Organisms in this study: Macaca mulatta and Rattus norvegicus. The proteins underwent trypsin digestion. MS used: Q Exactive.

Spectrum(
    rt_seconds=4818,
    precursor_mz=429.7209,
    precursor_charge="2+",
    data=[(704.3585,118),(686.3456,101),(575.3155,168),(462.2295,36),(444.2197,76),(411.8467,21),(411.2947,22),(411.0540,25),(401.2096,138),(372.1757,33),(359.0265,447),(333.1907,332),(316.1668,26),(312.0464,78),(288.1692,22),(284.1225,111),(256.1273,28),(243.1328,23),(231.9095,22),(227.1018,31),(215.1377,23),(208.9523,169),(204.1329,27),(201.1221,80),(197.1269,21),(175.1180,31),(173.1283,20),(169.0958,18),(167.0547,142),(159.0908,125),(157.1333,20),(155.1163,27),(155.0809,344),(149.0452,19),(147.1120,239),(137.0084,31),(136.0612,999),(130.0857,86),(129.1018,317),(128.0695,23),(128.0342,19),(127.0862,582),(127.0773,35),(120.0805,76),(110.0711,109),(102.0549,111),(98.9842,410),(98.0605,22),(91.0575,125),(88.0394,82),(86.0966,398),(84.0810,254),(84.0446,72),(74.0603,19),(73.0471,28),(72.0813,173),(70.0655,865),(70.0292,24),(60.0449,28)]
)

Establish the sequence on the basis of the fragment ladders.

Neutral mass 857.427 Da (precursor m/z 429.7209, 2+).

The y-ion series, read from the C-terminus, with a start of 19.018 (water plus a proton):
y1 147.1120: +128.0942 = K
y2 333.1907: +186.0787 = W
y3 462.2295: +129.0388 = E
y4 575.3155: +113.0860 = L/I
y5 704.3585: +129.0430 = E
How far from the last y ion to MH+? 154.08 = a mass that would fit G + P

b series, N-terminal end first, starting from the mass of a proton (1.007):
b2 155.0809: +154.0736 = a mass that would fit G + P
b3 284.1225: +129.0416 = E

Result: [gap 154.0736]ELEWK, incomplete where a mass is shown. Each L may be isoleucine.

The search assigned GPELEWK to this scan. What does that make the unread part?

The gap of 154.0736 is GP, calculated 154.074.
Calculated mass 857.428 Da; observed 857.427 Da.

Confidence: secure, 99%
Annotated peaks: 70.07 imm P, 84.04 imm E-H2O, 84.08 imm K-NH3, 86.10 imm L/I, 102.05 imm E, 127.09 a2, 129.10 y1-H2O, 130.09 y1-NH3, 147.11 y1, 155.08 b2, 159.09 imm W, 215.14 internal EL-CO, 227.10 internal PE, 243.13 internal EL, 256.13 a3, 284.12 b3, 316.17 y2-NH3, 333.19 y2, 372.18 internal ELE, 401.21 y6++, 444.22 y3-H2O, 462.23 y3, 575.32 y4, 686.35 y5-H2O, 704.36 y5